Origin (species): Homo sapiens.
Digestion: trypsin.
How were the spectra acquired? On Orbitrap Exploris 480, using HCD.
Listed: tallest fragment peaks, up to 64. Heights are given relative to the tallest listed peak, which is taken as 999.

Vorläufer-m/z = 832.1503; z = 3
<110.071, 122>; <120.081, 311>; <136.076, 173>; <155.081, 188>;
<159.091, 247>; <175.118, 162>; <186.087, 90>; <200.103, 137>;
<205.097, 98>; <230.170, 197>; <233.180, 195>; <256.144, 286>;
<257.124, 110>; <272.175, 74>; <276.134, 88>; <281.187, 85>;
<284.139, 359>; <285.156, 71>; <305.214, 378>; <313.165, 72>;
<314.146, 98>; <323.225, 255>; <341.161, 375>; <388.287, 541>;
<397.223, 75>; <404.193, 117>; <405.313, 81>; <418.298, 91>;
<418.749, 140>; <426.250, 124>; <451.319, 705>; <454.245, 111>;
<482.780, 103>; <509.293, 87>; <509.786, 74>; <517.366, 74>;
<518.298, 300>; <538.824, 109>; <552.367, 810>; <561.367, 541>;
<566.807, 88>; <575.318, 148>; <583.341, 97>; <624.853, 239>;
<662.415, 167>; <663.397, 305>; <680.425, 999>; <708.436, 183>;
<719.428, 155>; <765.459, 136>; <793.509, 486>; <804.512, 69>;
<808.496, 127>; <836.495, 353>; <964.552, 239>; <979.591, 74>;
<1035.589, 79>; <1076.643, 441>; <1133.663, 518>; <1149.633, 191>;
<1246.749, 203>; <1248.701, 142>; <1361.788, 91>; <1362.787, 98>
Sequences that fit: {"K[TMTpro]QFGAQANVIGPWIQTK[TMTpro]": "99%"}
Chemical formula: C103[13C]14H186N26[15N]4O29 | Share of listed intensity explained: 83% | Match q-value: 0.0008 | Protein: Alpha-actinin-1 (ACTN1, P12814) | Species: Homo sapiens | Stretches of unproven order: K1-Q2
Explained peaks:
<110.071, 122> "none"; <120.081, 311> "imm(F)"; <136.076, 173> "none"; <155.081, 188> "int GP";
<159.091, 247> "imm(W)"; <175.118, 162> "none"; <186.087, 90> "int AN"; <200.103, 137> "int AQ";
<205.097, 98> "int FG"; <230.170, 197> "none"; <233.180, 195> "none"; <256.144, 286> "int PW-CO";
<257.124, 110> "int GAQ"; <272.175, 74> "none"; <276.134, 88> "int QF"; <281.187, 85> "b(2)^2";
<284.139, 359> "int PW"; <285.156, 71> "int ANV"; <305.214, 378> "tag ion"; <313.165, 72> "none";
<314.146, 98> "int QAN"; <323.225, 255> "none"; <341.161, 375> "int GPW"; <388.287, 541> "none";
<397.223, 75> "int PWI"; <404.193, 117> "int QFGA"; <405.313, 81> "a(1)"; <418.298, 91> "none";
<418.749, 140> "b(5)^2"; <426.250, 124> "none"; <451.319, 705> "y(1)"; <454.245, 111> "int IGPW";
<482.780, 103> "b(6)^2"; <509.293, 87> "b(7)-H2O^2"; <509.786, 74> "b(7)-NH3^2"; <517.366, 74> "none";
<518.298, 300> "b(7)^2"; <538.824, 109> "y(6)^2"; <552.367, 810> "y(2)"; <561.367, 541> "b(2)";
<566.807, 88> "b(8)-NH3^2"; <575.318, 148> "b(8)^2"; <583.341, 97> "none"; <624.853, 239> "b(9)^2";
<662.415, 167> "y(3)-H2O"; <663.397, 305> "y(3)-NH3"; <680.425, 999> "y(3)"; <708.436, 183> "b(3)";
<719.428, 155> "none"; <765.459, 136> "b(4)"; <793.509, 486> "y(4)"; <804.512, 69> "none";
<808.496, 127> "a(5)"; <836.495, 353> "b(5)"; <964.552, 239> "b(6)"; <979.591, 74> "y(5)";
<1035.589, 79> "b(7)"; <1076.643, 441> "y(6)"; <1133.663, 518> "y(7)"; <1149.633, 191> "b(8)";
<1246.749, 203> "y(8)"; <1248.701, 142> "b(9)"; <1361.788, 91> "b(10)"; <1362.787, 98> "b(10) iso1"